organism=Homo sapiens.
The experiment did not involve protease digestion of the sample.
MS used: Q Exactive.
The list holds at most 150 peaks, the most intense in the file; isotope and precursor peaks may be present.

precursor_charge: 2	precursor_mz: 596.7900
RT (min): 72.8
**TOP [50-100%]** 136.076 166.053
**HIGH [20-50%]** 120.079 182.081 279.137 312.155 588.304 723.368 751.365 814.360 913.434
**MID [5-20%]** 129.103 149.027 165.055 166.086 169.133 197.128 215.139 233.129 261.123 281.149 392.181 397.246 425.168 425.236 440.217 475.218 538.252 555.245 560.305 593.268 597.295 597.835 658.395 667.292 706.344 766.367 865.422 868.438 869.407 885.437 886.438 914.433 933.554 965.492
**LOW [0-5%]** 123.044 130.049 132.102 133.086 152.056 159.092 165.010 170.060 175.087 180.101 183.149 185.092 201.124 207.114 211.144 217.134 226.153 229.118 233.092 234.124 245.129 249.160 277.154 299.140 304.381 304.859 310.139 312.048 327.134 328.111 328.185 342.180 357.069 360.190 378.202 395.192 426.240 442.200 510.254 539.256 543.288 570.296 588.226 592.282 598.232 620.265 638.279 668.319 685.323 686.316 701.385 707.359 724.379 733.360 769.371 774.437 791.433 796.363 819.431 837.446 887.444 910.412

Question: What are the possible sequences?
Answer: YPVDLYYLM(+15.99)
Confidence: very likely
Next best: YPVDIYYLM(+15.99), long shot
Mass alone cannot separate the I and L versions.

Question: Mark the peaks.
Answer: 166.053 [y1]; 279.137 [y2]; 442.200 [y3]; 261.123 [b2]; 360.190 [b3]; 475.218 [b4]; 588.304 [b5]; 751.365 [b6]; 215.139 [y2-CH4SO]; 378.202 [y3-CH4SO]; 769.371 [y6-CH4SO]; 868.438 [y7-CH4SO]; 965.492 [y8-CH4SO]; 342.180 [b3-H2O]; 570.296 [b5-H2O]; 733.360 [b6-H2O]; 233.129 [a2]; 560.305 [a5]; 723.368 [a6]; 312.155 [int PVD]; 328.185 [int VDL]; 392.181 [int DLY]; 425.236 [int PVDL]; 440.217 [int LYY]; 555.245 [int DLYY]; 136.076 [imm(Y)]; 426.240 [int PVDL isotope]